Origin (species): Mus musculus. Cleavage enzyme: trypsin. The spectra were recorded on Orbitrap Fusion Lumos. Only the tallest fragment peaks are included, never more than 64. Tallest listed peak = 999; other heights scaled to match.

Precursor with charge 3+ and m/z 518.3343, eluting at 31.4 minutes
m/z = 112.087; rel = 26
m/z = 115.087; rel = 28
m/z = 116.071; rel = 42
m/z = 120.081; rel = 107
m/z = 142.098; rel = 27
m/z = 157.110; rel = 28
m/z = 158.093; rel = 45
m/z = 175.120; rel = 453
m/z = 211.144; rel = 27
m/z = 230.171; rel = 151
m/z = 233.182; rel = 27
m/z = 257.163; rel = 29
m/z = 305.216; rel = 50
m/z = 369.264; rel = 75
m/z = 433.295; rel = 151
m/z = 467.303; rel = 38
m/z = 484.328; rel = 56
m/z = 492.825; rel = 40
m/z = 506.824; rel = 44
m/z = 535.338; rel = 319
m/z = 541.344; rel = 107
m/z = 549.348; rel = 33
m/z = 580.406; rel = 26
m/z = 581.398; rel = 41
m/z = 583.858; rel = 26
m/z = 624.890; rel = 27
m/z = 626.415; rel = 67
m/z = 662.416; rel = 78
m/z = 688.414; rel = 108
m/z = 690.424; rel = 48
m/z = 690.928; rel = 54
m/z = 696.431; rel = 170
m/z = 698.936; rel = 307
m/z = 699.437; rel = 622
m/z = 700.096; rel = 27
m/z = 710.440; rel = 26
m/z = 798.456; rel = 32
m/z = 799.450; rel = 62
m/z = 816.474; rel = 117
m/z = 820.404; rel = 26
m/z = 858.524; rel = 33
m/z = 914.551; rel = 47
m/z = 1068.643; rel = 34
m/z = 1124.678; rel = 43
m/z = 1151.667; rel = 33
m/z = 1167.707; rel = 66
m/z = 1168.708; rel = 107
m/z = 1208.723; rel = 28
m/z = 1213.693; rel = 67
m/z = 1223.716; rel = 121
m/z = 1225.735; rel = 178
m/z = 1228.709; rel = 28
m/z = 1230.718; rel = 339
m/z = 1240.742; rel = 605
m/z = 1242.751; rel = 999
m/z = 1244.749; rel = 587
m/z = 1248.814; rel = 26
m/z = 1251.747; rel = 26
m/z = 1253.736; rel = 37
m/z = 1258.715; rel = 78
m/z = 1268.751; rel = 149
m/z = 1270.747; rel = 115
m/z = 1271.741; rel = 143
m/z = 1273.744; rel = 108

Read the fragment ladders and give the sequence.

At charge 3+, a precursor m/z of 518.3343 gives a neutral mass of 1551.981 Da.

y series | from C-terminus | start H2O + H+ (19.018):
y1 175.120: +156.102 = R
y? 484.328: +309.208 = an open gap
y? 541.344: +57.016 = G
y? 688.414: +147.070 = F
y? 816.474: +128.060 = Q
Gap between the last y ion and the whole peptide (MH+): 736.51 = K(+304.21) with the terminal +304.21

The steps fix [TMTpro]-K[TMTpro]QFG[gap 309.208]R, where a mass stands for residues that they leave open.

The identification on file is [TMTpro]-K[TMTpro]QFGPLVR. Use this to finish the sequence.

- PLV: calculated 309.205, observed 309.208
The whole peptide comes to 1551.975 Da, against 1551.981 measured.

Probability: 0.99
Peak identities:
175.120 → y1 +R
484.328 → y4 +PLV
541.344 → y5 +G
688.414 → y6 +F
816.474 → y7 +Q
369.264 → b1++ +[TMTpro]-K[TMTpro]
433.295 → b2++ +Q
506.824 → b3++ +F
535.338 → b4++ +G
583.858 → b5++ +P
157.110 → y1-H2O
158.093 → y1-NH3
257.163 → y2-NH3
467.303 → y4-NH3
799.450 → y7-NH3
112.087 → imm R-NH3
120.081 → imm F
305.216 → whole tag